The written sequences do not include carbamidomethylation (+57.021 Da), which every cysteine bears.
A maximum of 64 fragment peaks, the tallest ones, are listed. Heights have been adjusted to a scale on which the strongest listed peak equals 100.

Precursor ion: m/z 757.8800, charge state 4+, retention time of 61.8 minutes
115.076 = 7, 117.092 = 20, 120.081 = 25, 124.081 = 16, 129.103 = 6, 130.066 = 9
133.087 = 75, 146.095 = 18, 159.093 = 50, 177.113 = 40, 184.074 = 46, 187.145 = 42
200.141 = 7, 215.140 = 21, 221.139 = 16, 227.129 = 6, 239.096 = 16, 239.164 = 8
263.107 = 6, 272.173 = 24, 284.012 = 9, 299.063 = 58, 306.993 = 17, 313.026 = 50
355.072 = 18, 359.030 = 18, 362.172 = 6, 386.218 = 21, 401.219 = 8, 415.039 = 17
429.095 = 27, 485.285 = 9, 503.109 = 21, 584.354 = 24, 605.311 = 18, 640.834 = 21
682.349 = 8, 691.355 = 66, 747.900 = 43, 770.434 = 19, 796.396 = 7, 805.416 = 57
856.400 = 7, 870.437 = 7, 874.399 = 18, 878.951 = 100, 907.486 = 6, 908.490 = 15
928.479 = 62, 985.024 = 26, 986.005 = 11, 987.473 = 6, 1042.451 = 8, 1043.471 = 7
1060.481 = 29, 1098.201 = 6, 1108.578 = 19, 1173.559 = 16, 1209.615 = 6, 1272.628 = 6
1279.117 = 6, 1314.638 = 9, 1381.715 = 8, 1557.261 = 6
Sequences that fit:
1. TLWASEEGWLVFDITATSNHWVVNPR (0.90)
Elemental formula: C140H202N36O40
Calculated monoisotopic mass: 3027.4879 Da
Mass error: +1.0 ppm
Intensity explained: 58%
Organism: Homo sapiens
Order not fixed by the main ion series: T1-L2, S5-G8, S18-N19, P25-R26
Peak labels: 272.173 (y2) | 386.218 (y3) | 485.285 (y4) | 584.354 (y5) | 770.434 (y6) | 907.486 (y7) | 1108.578 (y9) | 1209.615 (y10) | 605.311 (y10++) | 640.834 (y11++) | 1381.715 (y12) | 691.355 (y12++) | 747.900 (y13++) | 805.416 (y14++) | 878.951 (y15++) | 928.479 (y16++) | 985.024 (y17++) | 1279.117 (y22++) | 1314.638 (y23++) | 215.140 (b2) | 401.219 (b3) | 874.399 (b8) | 1060.481 (b9) | 1173.559 (b10) | 1272.628 (b11) | 682.349 (y12-H2O++) | 796.396 (y14-H2O++) | 870.437 (y15-NH3++) | 856.400 (b8-H2O) | 1042.451 (b9-H2O) | 187.145 (a2) | 362.172 (int(VFD)) | 120.081 (Imm-F) | 159.093 (Imm-W)

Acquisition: The sample under study is from Homo sapiens. Proteolysis was carried out with trypsin. Dissociation method: HCD.